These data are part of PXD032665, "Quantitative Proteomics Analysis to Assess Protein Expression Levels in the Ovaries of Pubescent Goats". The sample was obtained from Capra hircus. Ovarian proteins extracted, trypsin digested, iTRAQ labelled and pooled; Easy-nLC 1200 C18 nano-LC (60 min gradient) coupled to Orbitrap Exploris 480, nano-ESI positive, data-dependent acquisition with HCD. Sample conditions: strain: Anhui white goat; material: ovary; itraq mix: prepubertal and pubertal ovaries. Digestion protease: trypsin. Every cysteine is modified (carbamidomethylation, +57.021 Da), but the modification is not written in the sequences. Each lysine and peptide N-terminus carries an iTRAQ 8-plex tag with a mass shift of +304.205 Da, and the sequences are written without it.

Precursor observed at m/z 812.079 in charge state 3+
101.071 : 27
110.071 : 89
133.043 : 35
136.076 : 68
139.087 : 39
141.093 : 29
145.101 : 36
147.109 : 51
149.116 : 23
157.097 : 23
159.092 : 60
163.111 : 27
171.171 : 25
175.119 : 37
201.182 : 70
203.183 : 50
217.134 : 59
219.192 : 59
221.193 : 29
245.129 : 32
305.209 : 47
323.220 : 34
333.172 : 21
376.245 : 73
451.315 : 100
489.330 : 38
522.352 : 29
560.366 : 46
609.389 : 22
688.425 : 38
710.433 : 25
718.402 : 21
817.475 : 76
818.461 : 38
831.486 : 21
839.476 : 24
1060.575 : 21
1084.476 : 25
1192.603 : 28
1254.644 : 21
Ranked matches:
1. ALAQEWGCPFMETSAK, secure, 99%
Mods: only the fixed ones
Formula: C94[13C]14H168N26[15N]2O31S2
Monoisotopic mass: 2433.2282 Da
Explained intensity: 41%
Backbone bonds with an ion: 11 of 15
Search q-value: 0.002
Protein: Ras-related protein Rap-2 (RAP2C, A0A452FIM9)
Fragment matches: 101.071 -> imm Q; 133.043 -> imm C(cam); 159.092 -> imm W; 305.209 -> cleaved tag; 376.245 -> b1; 451.315 -> y1; 489.330 -> b2; 522.352 -> y2; 560.366 -> b3; 609.389 -> y3; 688.425 -> b4; 710.433 -> y4; 817.475 -> b5; 839.476 -> y5; 1060.575 -> b7